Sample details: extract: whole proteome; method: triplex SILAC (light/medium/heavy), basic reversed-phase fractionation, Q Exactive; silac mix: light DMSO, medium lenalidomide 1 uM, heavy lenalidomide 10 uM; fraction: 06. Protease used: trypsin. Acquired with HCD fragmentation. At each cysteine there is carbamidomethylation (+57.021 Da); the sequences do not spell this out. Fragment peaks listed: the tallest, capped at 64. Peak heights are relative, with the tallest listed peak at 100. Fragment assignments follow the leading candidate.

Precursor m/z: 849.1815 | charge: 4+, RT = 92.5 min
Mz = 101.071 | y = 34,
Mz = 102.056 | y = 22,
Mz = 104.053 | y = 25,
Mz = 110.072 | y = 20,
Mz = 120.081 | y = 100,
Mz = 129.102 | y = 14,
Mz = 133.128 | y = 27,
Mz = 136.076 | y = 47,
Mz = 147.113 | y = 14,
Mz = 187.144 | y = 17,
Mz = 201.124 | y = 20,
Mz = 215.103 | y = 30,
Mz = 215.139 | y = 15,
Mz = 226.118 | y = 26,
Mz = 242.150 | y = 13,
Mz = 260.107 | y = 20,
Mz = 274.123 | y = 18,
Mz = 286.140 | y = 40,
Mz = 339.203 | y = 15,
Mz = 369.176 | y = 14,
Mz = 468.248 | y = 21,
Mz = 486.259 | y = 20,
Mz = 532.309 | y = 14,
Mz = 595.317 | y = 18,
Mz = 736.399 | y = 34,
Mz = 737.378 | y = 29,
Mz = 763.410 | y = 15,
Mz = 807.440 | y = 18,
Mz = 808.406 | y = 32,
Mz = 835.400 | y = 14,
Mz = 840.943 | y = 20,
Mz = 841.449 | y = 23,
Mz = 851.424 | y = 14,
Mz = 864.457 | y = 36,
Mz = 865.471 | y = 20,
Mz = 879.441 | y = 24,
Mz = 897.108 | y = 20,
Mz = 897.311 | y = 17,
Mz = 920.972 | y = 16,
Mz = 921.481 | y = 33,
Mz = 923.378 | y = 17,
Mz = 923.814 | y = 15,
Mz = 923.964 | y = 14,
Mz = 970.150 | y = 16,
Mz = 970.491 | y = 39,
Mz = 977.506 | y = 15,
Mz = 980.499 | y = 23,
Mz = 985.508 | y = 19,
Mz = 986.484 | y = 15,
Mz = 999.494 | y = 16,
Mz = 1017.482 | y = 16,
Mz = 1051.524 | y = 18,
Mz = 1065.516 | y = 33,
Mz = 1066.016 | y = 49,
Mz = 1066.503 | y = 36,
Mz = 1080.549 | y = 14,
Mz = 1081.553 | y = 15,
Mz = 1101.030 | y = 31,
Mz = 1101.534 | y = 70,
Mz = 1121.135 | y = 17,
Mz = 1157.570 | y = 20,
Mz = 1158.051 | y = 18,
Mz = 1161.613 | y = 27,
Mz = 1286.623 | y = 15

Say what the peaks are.
147.113 = y1 +K; 532.309 = y5; 736.399 = y7 +GF; 807.440 = y8 +A; 864.457 = y9 +G; 1161.613 = y12 +PSL; 920.972 = y17^2; 985.508 = y18^2 +E; 1065.516 = y19^2 +C; 1101.030 = y20^2 +A; 1157.570 = y21^2 +L; 970.150 = y26^3; 215.103 = b2 +VD; 286.140 = b3 +A; 486.259 = b5 +LS; 129.102 = y1-H2O; 468.248 = b5-H2O; 242.150 = internal-LGA; 339.203 = internal-PQL; 595.317 = internal-PQLQQ; 101.071 = Q immonium; 102.056 = E immonium; 120.081 = F immonium; 136.076 = Y immonium; 921.481 = y17^2 isotope; 970.491 = y26^3 isotope; 1066.016 = y19^2 isotope; 1101.534 = y20^2 isotope

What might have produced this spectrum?
VDALSPQLQQLACECYSRLPSLGAGFSQGLK, 99%

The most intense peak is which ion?
The signal at m/z 120.081 is annotated F immonium: the immonium ion of phenylalanine.

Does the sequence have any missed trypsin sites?
missed=1; after R18.

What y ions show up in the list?
y1, y5, y7, y8, y9, y12, y17, y18, y19, y20, y21 and y26.

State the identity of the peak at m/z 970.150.
m/z 970.150 = y26^3; the last 26 residues (PQLQQLACECYSRLPSLGAGFSQGLK), charge 3+.